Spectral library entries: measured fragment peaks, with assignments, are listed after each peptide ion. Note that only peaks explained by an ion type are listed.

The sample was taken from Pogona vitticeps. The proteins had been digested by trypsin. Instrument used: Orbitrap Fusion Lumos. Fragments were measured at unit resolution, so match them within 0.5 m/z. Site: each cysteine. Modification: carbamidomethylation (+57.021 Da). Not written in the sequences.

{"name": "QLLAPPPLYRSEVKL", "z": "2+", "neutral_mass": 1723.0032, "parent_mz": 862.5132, "peaks": {"214.4": [5.9, "a2+"], "337.4": [3.4, "b3-H2O+"], "338.4": [6.5, "b3-NH3+"], "355.4": [11.2, "b3+"], "408.4": [5.3, "b4-H2O+"], "426.5": [4.3, "b4+"], "553.1": [3.5, "y9++"], "601.5": [7.6, "y10++"], "650.3": [22.7, "y11++"], "685.5": [2.8, "y12++"], "894.7": [2.5, "y7+"], "1104.7": [10.5, "y9+"], "1183.7": [2.5, "y10-H2O+"], "1201.8": [21.1, "y10+"], "1281.8": [5.5, "y11-NH3+"], "1298.8": [100.0, "y11+"], "1351.8": [2.5, "y12-H2O+"], "1369.8": [22.0, "y12+"], "1482.9": [13.7, "y13+"]}}
P(correct): 0.90

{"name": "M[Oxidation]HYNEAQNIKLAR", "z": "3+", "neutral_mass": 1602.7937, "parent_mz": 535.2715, "peaks": {"486.4": [45.2, "y12+++"], "487.4": [66.7, "y4+"], "579.1": [56.3, "y10++"], "600.5": [35.7, "y5+"], "660.4": [100.0, "y11++"], "691.3": [35.4, "b5+"], "714.5": [53.7, "y6+"], "728.8": [33.8, "y12++"]}}
P(correct): 0.99